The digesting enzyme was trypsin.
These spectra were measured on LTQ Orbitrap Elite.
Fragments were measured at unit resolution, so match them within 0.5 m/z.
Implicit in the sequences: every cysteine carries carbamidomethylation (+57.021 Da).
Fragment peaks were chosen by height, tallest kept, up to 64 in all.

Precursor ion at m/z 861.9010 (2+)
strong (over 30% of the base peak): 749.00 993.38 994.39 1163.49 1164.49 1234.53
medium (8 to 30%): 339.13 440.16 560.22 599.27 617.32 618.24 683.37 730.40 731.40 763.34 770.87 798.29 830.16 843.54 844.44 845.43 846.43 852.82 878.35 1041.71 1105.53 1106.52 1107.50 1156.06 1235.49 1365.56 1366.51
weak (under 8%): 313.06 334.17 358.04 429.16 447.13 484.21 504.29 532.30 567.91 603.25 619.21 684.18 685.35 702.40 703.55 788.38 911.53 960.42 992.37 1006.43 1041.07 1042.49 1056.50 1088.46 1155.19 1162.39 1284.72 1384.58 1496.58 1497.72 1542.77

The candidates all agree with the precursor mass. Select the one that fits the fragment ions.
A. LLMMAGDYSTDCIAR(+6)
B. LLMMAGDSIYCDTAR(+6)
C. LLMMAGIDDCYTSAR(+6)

Candidate C. Matched b and y ion counts: 11 for A, 11 for B and 21 for C.

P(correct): 99%
Annotated peaks: 1163.49: y10; 993.38: y8; 749.00: y13^2; 1234.53: y11; 1164.49: y10 iso1; 994.39: y8 iso1; 618.24: y11^2; 1106.52: y9; 730.40: b7; 878.35: y7; 1235.49: y11 iso1; 617.32: b6; 1365.56: y12; 763.34: y6; 683.37: y12^2; 560.22: b5; 852.82: prec-H2O^2; 1366.51: y12 iso1; 731.40: b7 iso1; 599.27: b6-H2O; 1107.50: y9 iso1; 339.13: y3; 440.16: y4; 845.43: b8; 702.40: a7; 603.25: y5; 532.30: a5; 1384.58: b12; 1496.58: y13; 1542.77: b14; 960.42: b9; 1088.46: y9-H2O; 1497.72: y13 iso1